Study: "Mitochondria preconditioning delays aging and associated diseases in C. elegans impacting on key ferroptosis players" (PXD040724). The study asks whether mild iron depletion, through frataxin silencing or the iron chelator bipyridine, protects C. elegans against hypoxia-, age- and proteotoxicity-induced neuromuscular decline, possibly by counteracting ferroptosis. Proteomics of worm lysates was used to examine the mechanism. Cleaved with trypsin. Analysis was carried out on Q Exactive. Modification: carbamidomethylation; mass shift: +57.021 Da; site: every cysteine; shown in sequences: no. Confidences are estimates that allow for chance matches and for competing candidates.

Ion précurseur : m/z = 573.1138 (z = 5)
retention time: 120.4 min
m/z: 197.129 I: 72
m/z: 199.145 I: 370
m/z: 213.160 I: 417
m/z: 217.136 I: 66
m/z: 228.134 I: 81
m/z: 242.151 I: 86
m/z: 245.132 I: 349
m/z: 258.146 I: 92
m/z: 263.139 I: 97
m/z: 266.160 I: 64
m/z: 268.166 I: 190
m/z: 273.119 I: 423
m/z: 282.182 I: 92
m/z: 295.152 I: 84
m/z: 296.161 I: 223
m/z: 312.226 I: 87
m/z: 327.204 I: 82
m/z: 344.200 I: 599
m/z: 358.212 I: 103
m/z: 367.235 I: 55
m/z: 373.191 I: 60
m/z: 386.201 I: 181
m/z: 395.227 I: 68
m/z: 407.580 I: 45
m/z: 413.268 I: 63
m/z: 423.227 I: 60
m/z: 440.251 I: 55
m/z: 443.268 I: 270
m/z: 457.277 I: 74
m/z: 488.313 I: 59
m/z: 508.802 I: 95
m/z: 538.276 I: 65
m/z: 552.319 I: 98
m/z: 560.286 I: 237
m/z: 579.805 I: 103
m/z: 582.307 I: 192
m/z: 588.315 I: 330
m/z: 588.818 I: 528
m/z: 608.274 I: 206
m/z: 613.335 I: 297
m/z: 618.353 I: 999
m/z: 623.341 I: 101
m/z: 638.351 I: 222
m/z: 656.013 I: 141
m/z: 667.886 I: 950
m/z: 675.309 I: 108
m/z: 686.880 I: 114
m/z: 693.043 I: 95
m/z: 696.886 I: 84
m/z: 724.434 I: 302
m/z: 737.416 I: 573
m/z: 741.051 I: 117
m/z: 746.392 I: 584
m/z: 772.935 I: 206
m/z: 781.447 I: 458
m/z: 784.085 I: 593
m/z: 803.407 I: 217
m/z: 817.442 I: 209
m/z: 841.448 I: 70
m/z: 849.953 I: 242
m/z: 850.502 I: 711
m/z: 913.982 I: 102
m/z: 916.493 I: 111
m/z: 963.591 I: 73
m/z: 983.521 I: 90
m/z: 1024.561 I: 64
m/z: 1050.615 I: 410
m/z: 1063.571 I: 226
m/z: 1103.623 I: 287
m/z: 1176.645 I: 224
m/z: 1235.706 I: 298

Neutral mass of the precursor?
2860.533 Da, obtained as 5 × (m/z − 1.00728).

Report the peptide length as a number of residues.
Peptide length = 24 residues.

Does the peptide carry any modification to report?
No modifications to list.

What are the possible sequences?
EAIVVLCIHKPDNPVLFLKDHFEK (confidence 99%)

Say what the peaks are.
y2-H2O	258.15
b3-H2O	296.16
internal-VLC	373.19
b4-H2O	395.23
y3	423.23
y4	560.29
y9^2	588.82
y10^2	638.35
y5	675.31
y11^2	686.88
y17^3	693.04
y18^3	746.39
y19^3	784.09
y6	803.41
y14-NH3^2	841.45
y14^2	849.95
y15^2	913.98
y7	916.49
y8	1063.57
y9	1176.65
Looks chimeric with: SANLVGQSIIGYLEKK, charge 3, m/z 573.99; its peaks: b3 273.12, b4 386.20, y7 850.50, y8 963.59, y11 1235.71